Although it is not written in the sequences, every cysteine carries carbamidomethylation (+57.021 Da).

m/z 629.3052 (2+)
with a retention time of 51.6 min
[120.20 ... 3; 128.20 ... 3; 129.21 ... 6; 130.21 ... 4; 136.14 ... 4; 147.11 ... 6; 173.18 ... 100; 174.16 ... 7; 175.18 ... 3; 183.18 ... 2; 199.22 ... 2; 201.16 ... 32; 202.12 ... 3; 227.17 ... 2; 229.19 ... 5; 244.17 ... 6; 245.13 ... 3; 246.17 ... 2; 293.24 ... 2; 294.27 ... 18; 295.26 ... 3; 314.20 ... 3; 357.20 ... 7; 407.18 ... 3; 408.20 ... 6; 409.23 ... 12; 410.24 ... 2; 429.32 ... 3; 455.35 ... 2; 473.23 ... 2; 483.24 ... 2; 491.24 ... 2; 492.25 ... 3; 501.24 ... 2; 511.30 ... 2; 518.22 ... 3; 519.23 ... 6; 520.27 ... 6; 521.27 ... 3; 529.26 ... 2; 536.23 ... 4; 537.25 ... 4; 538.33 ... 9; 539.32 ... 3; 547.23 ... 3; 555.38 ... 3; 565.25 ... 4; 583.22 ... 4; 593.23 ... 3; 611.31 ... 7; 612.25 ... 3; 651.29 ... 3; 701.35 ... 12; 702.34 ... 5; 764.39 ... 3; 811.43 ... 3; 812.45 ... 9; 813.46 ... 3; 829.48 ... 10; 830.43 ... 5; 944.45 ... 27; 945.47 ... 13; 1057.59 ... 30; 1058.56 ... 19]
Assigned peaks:
mz,ion
147.11,y1
294.27,y2
409.23,y3
538.33,y4
701.35,y5
829.48,y6
944.45,y7
1057.59,y8
201.16,b2
314.20,b3
429.32,b4
129.21,y1-H2O
811.43,y6-H2O
812.45,y6-NH3
183.18,b2-H2O
173.18,a2
120.20,immonium F
136.14,immonium Y
410.24,y3 iso1
813.46,y6-NH3 iso1
830.43,y6 iso1
945.47,y7 iso1
1058.56,y8 iso1
Leading candidate: SILDQYEDFK [0.99]
Elemental formula: C57H84N12O20
Error: +2.7 ppm
Matched intensity: 70%
Cleavages seen: 8 of 9
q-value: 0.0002
Organism: Trypanosoma brucei
Measured neutral mass: 1256.596 Da
Order not fixed by the main ion series: S1-I2

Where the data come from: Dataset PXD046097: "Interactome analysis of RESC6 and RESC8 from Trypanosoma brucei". The sample derives from Trypanosoma brucei. Sample conditions: strain: procyclic form 29-13; material: mitochondrial extract; extract: streptavidin pulldown of biotinylated proteins; genotype: RESC6-TurboID, RESC14 RNAi. Cleaved with trypsin. The instrument was Orbitrap Fusion Lumos, and the fragmentation method was HCD. MS2 resolution: low (0.5 m/z tolerance).